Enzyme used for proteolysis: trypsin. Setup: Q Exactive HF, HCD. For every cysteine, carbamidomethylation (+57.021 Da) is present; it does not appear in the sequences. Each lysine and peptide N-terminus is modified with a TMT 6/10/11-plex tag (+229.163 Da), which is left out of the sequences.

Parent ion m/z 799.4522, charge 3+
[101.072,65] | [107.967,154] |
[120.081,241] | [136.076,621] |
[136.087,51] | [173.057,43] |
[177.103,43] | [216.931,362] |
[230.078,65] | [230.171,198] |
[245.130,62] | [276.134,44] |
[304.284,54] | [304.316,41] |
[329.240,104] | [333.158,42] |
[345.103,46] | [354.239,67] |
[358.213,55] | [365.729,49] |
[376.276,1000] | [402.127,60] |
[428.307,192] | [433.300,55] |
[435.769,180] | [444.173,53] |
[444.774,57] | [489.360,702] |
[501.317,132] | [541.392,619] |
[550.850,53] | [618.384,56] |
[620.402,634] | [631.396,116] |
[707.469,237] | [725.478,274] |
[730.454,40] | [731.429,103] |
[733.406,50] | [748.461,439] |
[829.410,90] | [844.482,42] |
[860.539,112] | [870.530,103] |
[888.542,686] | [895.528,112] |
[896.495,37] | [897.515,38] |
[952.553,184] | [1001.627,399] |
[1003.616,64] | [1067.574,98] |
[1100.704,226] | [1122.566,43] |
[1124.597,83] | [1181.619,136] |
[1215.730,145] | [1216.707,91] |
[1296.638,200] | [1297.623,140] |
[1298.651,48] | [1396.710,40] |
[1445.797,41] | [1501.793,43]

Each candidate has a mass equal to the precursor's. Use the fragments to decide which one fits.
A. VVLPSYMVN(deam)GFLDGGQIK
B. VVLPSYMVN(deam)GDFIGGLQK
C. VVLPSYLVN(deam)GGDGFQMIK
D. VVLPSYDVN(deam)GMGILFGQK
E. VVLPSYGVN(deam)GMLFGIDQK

Option C, VVLPSYLVN(deam)GGDGFQMIK.

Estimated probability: 0.99
Interpreted peaks: 376.276 [y1] | 489.360 [y2] | 620.402 [y3] | 748.461 [y4] | 895.528 [y5] | 952.553 [y6] | 1067.574 [y7] | 1124.597 [y8] | 1181.619 [y9] | 1296.638 [y10] | 329.240 [b1] | 428.307 [b2] | 541.392 [b3] | 725.478 [b5] | 888.542 [b6] | 1001.627 [b7] | 1100.704 [b8] | 1215.730 [b9] | 730.454 [y4-H2O] | 731.429 [y4-NH3] | 707.469 [b5-H2O] | 870.530 [b6-H2O] | 173.057 [int N(deam)G] | 230.078 [int N(deam)GG] | 245.130 [int MI] | 276.134 [int FQ] | 333.158 [int GFQ] | 345.103 [int N(deam)GGD] | 101.072 [imm Q] | 120.081 [imm F] | 136.076 [imm Y] | 230.171 [cleaved tag]